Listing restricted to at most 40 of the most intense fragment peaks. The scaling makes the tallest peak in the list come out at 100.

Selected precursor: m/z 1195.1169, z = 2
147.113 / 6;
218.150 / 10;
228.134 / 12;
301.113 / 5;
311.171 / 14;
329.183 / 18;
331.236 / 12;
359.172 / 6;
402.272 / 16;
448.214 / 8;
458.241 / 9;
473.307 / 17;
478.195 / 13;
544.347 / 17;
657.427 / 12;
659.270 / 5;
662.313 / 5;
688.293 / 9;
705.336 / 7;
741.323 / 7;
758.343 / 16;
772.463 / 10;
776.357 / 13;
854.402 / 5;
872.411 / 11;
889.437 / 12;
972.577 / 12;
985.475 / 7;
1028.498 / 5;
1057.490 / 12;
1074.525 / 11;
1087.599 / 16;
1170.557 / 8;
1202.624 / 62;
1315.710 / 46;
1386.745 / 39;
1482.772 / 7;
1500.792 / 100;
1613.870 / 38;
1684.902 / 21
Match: GAVTFNDAINAIDDSLDLAAALAK
Posterior probability: 0.99
Chemical formula: C104H169N27O37
Calculated monoisotopic mass: 2388.2173 Da
Error: +0.8 ppm
Share of listed intensity explained: 91%
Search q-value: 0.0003
Measured neutral mass: 2388.219 Da
Peak labels:
y1 147.113
y2 218.150
y3 331.236
y4 402.272
y5 473.307
y6 544.347
y7 657.427
y8 772.463
y10 972.577
y11 1087.599
y12 1202.624
y13 1315.710
y14 1386.745
y15 1500.792
y16 1613.870
y17 1684.902
b3 228.134
b4 329.183
b8 776.357
b9 889.437
b11 1074.525
y15-H2O 1482.772
b4-H2O 311.171
b5-H2O 458.241
b7-NH3 688.293
b8-H2O 758.343
b9-NH3 872.411
b10-H2O 985.475
b11-NH3 1057.490
int. NDA 301.113
int. TFND 478.195

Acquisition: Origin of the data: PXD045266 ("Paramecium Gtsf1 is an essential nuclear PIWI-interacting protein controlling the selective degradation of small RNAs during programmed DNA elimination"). Species: Paramecium triaurelia. Recorded for this sample: strain: 51; material: whole cells; time: about 1.5 h before onset of autogamy; extract: anti-FLAG immunoprecipitation. Proteins were subjected to digestion with trypsin. Data acquired on LTQ Orbitrap Elite.